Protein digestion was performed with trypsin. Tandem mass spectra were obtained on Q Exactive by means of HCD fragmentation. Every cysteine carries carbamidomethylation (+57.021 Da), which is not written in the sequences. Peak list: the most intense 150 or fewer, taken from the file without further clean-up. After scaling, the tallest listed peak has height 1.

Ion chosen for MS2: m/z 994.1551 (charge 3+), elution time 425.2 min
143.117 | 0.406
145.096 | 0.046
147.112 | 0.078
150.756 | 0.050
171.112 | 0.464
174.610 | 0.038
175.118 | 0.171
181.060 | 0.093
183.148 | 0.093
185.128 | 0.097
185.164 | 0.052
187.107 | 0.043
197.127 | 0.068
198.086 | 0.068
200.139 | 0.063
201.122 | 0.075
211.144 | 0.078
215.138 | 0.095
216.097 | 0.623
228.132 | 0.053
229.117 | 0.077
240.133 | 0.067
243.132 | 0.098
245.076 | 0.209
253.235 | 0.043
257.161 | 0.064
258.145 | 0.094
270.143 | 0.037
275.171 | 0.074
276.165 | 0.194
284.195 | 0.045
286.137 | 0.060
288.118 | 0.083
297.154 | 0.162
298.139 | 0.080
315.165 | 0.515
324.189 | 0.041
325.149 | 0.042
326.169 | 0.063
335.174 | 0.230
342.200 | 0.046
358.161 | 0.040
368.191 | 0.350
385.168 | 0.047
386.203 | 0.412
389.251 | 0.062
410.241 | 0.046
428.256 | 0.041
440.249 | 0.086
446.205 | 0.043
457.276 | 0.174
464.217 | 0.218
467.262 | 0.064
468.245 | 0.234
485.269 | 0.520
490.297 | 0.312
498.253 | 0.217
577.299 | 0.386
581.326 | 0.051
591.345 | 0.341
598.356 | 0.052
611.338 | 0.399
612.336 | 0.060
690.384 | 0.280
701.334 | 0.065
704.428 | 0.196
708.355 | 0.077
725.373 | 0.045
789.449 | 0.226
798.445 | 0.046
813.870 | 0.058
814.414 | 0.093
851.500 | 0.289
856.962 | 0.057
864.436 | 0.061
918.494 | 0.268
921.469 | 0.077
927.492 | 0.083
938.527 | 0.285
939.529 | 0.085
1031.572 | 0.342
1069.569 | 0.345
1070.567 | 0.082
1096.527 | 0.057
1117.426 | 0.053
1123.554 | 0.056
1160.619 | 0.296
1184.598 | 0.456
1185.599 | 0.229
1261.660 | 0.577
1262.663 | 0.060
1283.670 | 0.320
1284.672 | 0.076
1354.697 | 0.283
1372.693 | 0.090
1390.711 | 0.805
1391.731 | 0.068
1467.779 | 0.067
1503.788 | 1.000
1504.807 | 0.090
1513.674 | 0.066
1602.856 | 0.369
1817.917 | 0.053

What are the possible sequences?
- TADPILNDSNVEDEIAVDMSFLTTLTR (confident, 99%)

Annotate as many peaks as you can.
{"175.118": "y1", "276.165": "y2", "389.251": "y3", "490.297": "y4", "591.345": "y5", "704.428": "y6", "851.500": "y7", "938.527": "y8", "1069.569": "y9", "1184.598": "y10", "1283.670": "y11", "1354.697": "y12", "1467.779": "y13", "288.118": "b3", "385.168": "b4", "498.253": "b5", "611.338": "b6", "725.373": "b7", "1513.674": "b14", "708.355": "b7-NH3", "145.096": "a2", "284.195": "internal IAV", "286.137": "internal AVD", "326.169": "internal DPI", "358.161": "internal DEI", "939.529": "y8 13C", "1070.567": "y9 13C", "1185.599": "y10 13C", "1284.672": "y11 13C"}